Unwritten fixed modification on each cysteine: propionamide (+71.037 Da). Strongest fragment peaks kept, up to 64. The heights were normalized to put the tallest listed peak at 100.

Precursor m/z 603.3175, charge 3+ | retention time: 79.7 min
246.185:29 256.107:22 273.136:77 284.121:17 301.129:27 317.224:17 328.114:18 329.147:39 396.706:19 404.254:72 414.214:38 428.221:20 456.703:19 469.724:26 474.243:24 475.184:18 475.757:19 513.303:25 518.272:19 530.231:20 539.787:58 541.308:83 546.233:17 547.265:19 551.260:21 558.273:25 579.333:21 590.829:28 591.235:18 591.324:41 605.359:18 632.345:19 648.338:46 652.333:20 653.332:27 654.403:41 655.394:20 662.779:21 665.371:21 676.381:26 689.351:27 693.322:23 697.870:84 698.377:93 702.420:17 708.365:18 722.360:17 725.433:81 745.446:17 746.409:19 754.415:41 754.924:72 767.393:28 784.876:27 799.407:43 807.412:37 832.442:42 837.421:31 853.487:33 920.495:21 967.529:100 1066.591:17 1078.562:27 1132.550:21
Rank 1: NWIVDNVNQALHSAVK 99%
Modified residues: none
Molecular formula: C80H126N24O24
Precursor error: -3.9 ppm
Intensity explained: 47%
Protein match: Unconventional myosin-Va (MYO5A, Q9Y4I1)
Taxon: Homo sapiens
Measured neutral mass: 1806.931 Da
Cleavage: one end was not made by the enzyme
Order taken from the database: N1-W2, V15-K16
Fragment assignments:
246.185	y2
273.136	a2
301.129	b2
317.224	y3
329.147	internal-VDN
404.254	y4
414.214	b3
475.757	y9-NH3 2+
541.308	y5
590.829	y11 2+
648.338	y12 2+
654.403	y6
689.351	y13-NH3 2+
697.870	y13 2+
698.377	y13 2+ isotope
725.433	y7
754.415	y14 2+
853.487	y8
967.529	y9
1066.591	y10

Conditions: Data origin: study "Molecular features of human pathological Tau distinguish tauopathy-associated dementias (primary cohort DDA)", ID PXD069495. The sample originates from Homo sapiens. Sample conditions: material: cerebral cortex; clinical group: chronic traumatic encephalopathy; extract: sarkosyl-insoluble fraction. The protease here was trypsin. What were the spectra measured on? timsTOF Pro.